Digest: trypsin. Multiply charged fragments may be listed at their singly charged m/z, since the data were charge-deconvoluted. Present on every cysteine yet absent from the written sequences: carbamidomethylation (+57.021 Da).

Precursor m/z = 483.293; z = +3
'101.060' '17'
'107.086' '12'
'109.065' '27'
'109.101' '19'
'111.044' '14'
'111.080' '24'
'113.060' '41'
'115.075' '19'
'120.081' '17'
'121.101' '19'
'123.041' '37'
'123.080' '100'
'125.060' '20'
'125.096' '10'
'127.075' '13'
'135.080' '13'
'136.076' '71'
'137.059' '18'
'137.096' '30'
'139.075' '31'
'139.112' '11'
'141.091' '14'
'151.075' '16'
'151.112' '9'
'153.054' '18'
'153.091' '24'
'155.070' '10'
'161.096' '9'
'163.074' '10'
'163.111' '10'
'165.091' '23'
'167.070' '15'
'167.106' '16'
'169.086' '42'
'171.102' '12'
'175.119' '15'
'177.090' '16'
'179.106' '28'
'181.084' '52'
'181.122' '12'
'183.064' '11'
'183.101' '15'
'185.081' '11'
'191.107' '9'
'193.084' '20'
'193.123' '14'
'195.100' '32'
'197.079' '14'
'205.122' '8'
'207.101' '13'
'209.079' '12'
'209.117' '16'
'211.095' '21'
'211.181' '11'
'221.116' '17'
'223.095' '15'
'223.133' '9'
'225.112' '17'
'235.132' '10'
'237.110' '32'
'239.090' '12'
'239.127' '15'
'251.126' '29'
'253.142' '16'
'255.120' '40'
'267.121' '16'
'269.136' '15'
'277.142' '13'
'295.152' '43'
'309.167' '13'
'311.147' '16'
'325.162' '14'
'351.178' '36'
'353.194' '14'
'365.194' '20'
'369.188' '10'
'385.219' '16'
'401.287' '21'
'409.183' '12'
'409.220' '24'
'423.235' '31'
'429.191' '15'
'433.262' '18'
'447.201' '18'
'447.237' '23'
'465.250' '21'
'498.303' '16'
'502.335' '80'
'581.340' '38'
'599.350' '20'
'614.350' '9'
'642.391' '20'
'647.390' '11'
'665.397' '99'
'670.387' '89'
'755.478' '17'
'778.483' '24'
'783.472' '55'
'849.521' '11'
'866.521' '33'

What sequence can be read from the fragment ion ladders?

Precursor (3+) at m/z 483.293: neutral mass 1446.857 Da.

The y ions, taken from the C-terminus, build up from water plus a proton (19.018):
y1 175.119: +156.101 = R
y3 401.287: +226.168 = a mass that would fit L/I + L/I
y4 502.335: +101.048 = T
y5 665.397: +163.062 = Y
y6 778.483: +113.086 = L/I
y7 849.521: +71.038 = A
Gap from the last y ion to MH+: 598.34 = an open gap

The b-ion series, read from the N-terminus, with a start of 1.007 (one proton):
b 385.219: +384.212 = an open gap
b 498.303: +113.084 = L/I
b 599.350: +101.047 = T
b 670.387: +71.037 = A
b 783.472: +113.085 = L/I

Putting the steps together: [384.212 Da]LTALYT[226.168 Da]R. This is not a full sequence. L = Leu or Ile.

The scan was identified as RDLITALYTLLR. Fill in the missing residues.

Gap 384.212 -> RDL (384.212)
Gap 226.168 -> LL (226.168)
Calculated mass 1446.856 Da; observed 1446.857 Da.

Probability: 0.99
Annotated peaks: 665.40 = y5, 670.39 = b6, 502.34 = y4, 136.08 = Y immonium, 783.47 = b7, 581.34 = b5-18, 778.48 = y6, 401.29 = y3, 599.35 = b5, 642.39 = a6, 755.48 = a7, 385.22 = b3, 498.30 = b4, 175.12 = y1, 849.52 = y7, 647.39 = y5-18